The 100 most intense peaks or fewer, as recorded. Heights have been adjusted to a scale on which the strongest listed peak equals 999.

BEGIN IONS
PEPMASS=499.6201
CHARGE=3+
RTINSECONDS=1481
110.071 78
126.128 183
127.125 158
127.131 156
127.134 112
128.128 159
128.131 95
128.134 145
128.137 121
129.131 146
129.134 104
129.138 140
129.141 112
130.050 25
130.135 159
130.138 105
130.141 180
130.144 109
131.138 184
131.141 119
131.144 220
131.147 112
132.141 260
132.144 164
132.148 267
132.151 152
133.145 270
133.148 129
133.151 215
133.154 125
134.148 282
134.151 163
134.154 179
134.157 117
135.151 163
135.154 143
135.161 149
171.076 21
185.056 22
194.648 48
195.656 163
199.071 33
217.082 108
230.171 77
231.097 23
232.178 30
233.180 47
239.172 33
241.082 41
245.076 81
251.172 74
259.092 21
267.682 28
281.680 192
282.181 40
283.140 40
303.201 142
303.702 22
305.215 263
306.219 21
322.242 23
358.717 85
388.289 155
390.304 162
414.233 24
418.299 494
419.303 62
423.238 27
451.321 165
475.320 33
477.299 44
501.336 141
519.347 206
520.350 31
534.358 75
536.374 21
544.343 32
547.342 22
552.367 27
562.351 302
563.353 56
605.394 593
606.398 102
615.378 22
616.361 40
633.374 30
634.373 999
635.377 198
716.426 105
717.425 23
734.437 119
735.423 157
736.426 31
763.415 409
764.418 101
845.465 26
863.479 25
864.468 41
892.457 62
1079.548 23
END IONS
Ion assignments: tag reporter (126.13), tag reporter (127.13), tag reporter (127.13), tag reporter (127.13), tag reporter (128.13), tag reporter (128.13), tag reporter (128.13), tag reporter (128.14), tag reporter (129.13), tag reporter (129.13), tag reporter (129.14), tag reporter (129.14), tag reporter (130.14), tag reporter (130.14), tag reporter (130.14), tag reporter (130.14), tag reporter (131.14), tag reporter (131.14), tag reporter (131.14), tag reporter (131.15), tag reporter (132.14), tag reporter (132.14), tag reporter (132.15), tag reporter (132.15), tag reporter (133.15), tag reporter (133.15), tag reporter (133.15), tag reporter (133.15), tag reporter (134.15), tag reporter (134.15), tag reporter (134.15), tag reporter (134.16), tag reporter (135.15), tag reporter (135.15), tag reporter (135.16), internal TD-H2O (199.07), internal TD (217.08), internal EE-CO (231.10), internal EE-H2O (241.08), internal DE (245.08), internal EE (259.09), y2++ (267.68), y3++ (303.20), y3++ isotope (303.70), cleaved tag (305.22), cleaved tag isotope (306.22), y4-H2O++ (358.72), a1 (390.30), b1 (418.30), b1 isotope (419.30), y5-H2O++ (423.24), y1 (451.32), b2-H2O (501.34), b2 (519.35), b2 isotope (520.35), y2 (534.36), y3 (605.39), y3 isotope (606.40), b3-H2O (616.36), b3 (634.37), b3 isotope (635.38), y4-H2O (716.43), y4-H2O isotope (717.43), y4 (734.44), a4 (735.42), a4 isotope (736.43), b4 (763.42), b4 isotope (764.42), y5-H2O (845.47), y5 (863.48), a5 (864.47), b5 (892.46), y7 (1079.55)
Candidates, best first:
* [TMTpro]-ITDEEAT[Dehydrated]K[TMTpro]	0.90
Molecular formula: C53[13C]14H111N11[15N]4O22; Theoretical neutral mass: 1495.8379 Da; Matched intensity: 87%; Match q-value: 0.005; Organism: Homo sapiens; Neutral mass: 1495.838 Da

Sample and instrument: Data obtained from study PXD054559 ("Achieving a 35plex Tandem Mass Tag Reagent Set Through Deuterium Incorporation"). Sampled organism(s): Homo sapiens. Recorded for this sample: material: cells. The digestion used trypsin. The peptide ions were fragmented by HCD.